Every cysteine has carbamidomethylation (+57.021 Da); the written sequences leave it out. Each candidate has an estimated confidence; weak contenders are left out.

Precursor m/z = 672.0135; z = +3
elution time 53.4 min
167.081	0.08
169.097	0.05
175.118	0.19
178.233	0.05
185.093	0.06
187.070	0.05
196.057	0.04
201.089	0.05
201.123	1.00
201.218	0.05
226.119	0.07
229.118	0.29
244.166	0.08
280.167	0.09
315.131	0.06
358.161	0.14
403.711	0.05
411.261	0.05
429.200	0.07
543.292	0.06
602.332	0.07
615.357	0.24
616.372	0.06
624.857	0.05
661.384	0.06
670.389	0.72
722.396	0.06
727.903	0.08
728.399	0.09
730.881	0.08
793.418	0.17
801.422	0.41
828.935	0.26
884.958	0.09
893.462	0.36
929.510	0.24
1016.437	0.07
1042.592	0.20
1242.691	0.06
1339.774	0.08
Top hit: DIEAMDPSILKGEPASGKR [99%]
Elemental formula: C85H144N24O30S | Calculated monoisotopic mass: 2013.0201 Da | Precursor error: -0.7 ppm | Explained intensity: 83% | Cleavages seen: 10 of 18 | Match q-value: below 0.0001 | Source protein: Vesicle-fusing ATPase (Nsf, P46460) | Location: 151-169 | Neutral mass: 2013.019 Da | Residues whose order the peaks leave open: D1-I2, P7-I9, G12-E13, P14-K18
Labelled peaks:
internal PS-18	167.081
internal PA	169.097
y1	175.118
internal PS	185.093
internal GE	187.070
internal EA	201.089
a2	201.123
b2	229.118
b3	358.161
internal PSIL	411.261
b4	429.200
y6	615.357
y13-18^2	661.384
y13^2	670.389
y14^2	727.903
y14^2 M+1	728.399
y15^2	793.418
y8	801.422
y16^2	828.935
y17-17^2	884.958
y17^2	893.462
y9	929.510
y10	1042.592
y13	1339.774

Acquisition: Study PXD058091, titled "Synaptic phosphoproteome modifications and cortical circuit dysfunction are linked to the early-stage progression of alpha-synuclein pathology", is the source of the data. The sample material stems from Mus musculus. Recorded for this sample: strain: C57; material: sensorimotor cortex homogenate; treatment: monomeric alpha-synuclein (control); time: 3 months post-injection; extract: phosphopeptide enrichment (PolyMAC). Digestion of the proteins employed trypsin. The peptide ions were fragmented by HCD; the mass spectrometer was Orbitrap Fusion Lumos.